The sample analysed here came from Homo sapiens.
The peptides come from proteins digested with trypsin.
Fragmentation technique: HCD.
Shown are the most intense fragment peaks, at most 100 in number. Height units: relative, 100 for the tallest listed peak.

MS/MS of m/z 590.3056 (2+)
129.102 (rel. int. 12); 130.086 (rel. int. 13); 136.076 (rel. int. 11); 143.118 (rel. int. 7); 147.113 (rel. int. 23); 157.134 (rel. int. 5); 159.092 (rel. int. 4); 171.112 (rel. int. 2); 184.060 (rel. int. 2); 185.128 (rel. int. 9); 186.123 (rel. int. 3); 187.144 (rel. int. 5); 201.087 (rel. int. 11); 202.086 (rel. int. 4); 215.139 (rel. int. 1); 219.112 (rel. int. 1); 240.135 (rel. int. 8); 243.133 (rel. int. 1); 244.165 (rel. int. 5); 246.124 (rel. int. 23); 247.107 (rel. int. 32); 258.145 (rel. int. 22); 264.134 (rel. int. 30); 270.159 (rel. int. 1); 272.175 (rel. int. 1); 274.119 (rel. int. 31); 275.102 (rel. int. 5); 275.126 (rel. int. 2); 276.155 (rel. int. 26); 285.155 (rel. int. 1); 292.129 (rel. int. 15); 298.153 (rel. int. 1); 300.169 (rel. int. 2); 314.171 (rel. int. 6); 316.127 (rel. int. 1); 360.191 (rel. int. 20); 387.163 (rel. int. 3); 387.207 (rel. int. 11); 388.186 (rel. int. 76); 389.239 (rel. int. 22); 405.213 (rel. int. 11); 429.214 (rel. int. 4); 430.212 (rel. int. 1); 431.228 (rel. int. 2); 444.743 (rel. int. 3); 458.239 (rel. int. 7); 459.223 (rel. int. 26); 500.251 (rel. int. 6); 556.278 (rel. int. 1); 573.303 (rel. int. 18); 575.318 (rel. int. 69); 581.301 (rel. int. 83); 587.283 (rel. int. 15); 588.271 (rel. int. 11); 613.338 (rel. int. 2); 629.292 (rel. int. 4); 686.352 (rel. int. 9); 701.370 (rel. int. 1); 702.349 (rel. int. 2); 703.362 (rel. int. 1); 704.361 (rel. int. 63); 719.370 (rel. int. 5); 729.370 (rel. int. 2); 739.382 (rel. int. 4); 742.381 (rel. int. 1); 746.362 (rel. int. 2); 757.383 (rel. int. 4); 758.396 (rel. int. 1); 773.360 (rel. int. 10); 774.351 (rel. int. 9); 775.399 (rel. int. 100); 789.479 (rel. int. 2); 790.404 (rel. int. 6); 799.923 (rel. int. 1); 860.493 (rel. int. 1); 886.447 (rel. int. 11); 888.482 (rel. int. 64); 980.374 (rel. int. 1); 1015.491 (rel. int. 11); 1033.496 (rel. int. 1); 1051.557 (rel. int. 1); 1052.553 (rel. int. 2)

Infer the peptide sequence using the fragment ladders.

Since the precursor at m/z 590.3056 has charge 2+, its neutral mass is 1178.597 Da.

y ladder (C-terminus first), start = water + proton (19.018):
y1 147.113: +128.095 = K
y2 276.155: +129.042 = E
y3 389.239: +113.084 = L/I
y4 575.318: +186.079 = W
y5 704.361: +129.043 = a mass that would fit E
y6 775.399: +71.038 = A
y7 888.482: +113.083 = L/I
Last y -> MH+ (whole peptide): 291.12 = a gap that fits Q + Y (order open)

b series, read from the N-terminus, starting from a proton (1.007):
b2 292.129: +291.122 = a gap that fits Q + Y (order open)
b3 405.213: +113.084 = L/I
b ion 1033.496: +628.283 = a gap of unknown composition
Interval from the last b ion to the full peptide (MH+ less H2O): 128.10 = K

That gives (291.122 Da)LA(129.043 Da)WLEK; these steps do not settle the rest. L = Leu or Ile.

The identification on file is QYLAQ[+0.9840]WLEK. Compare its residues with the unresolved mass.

291.122 = QY (calculated 291.122)
129.043 = Q[+0.9840] (calculated 129.043)
The whole peptide comes to 1178.597 Da, against 1178.597 measured.

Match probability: 0.99
Annotated peaks:
ion	m/z
y1-H2O	129.102
y1-NH3	130.086
immonium Y	136.076
y1	147.113
int LA-CO	157.134
immonium W	159.092
int LA	185.128
int AQ[+0.9840]	201.087
int LE-CO	215.139
int LE	243.133
y2-H2O	258.145
a2	264.134
int WL-CO	272.175
b2-H2O	274.119
b2-NH3	275.102
y2	276.155
b2	292.129
int WL	300.169
int LAQ[+0.9840]	314.171
int Q[+0.9840]W	316.127
int AQ[+0.9840]W	387.163
b3-H2O	387.207
b3-NH3	388.186
y3	389.239
b3	405.213
int Q[+0.9840]WL	429.214
y7++	444.743
b4-H2O	458.239
b4-NH3	459.223
int LAQ[+0.9840]W	500.251
y4	575.318
parent-H2O++	581.301
b5-H2O	587.283
b5-NH3	588.271
y5-H2O	686.352
y5	704.361
y6-H2O	757.383
b6-H2O	773.360
b6-NH3	774.351
y6	775.399
b7-H2O	886.447
y7	888.482
b8-H2O	1015.491
b8	1033.496